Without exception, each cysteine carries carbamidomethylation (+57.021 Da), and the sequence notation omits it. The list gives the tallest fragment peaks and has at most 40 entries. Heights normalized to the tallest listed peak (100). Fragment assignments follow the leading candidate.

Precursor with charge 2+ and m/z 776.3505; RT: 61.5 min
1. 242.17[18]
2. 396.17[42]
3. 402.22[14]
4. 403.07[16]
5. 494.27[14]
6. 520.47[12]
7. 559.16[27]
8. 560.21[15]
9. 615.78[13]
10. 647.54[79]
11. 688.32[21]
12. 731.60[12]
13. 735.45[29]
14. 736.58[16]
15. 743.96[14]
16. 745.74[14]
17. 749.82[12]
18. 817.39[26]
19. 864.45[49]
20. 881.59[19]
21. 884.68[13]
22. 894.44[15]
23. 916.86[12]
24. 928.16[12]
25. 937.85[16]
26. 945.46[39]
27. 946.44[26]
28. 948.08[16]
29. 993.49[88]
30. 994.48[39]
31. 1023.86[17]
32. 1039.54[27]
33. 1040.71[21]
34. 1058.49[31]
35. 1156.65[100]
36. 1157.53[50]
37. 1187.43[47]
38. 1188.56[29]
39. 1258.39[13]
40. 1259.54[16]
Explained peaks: [(396.17, "b3"), (494.27, "y4"), (559.16, "b4"), (647.54, "y10^2"), (688.32, "b5"), (735.45, "y6"), (736.58, "y6 isotope"), (817.39, "b6"), (864.45, "y7"), (945.46, "b7"), (946.44, "b7 isotope"), (993.49, "y8"), (994.48, "y8 isotope"), (1058.49, "b8"), (1156.65, "y9"), (1157.53, "y9 isotope"), (1187.43, "b9"), (1188.56, "b9 isotope")]
Peptide: (fo)-TEHYEEQIEAFK
Confidence in the match: fairly high, 85%
Not ruled out: n/a
Modifications: formylation on the N-terminus
Calculated mass: 1550.6889 Da
Mass error: -1.6 ppm
Intensity explained: 69%
Backbone bonds with an ion: 8 of 11
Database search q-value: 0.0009
Protein match: Complement component C9 (C9, P02748)
Organism: Homo sapiens
Residues the ladder does not order: T1-E2, A10-K12

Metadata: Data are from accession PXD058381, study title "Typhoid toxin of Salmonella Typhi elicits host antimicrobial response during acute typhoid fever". Sample origin: Homo sapiens. Plasma immunodepleted of 14 abundant proteins (MARS-14), acetone precipitated, S-Trap trypsin digestion; nanoLC (125 min gradient, C18) on Orbitrap Elite, label-free quantification with MaxQuant. Sample conditions: material: blood plasma, immunodepleted of 14 abundant proteins. The digest was prepared with trypsin. For these measurements the instrument was LTQ Orbitrap Elite and fragmentation was done by CID. Fragments were measured at unit resolution, so match them within 0.5 m/z.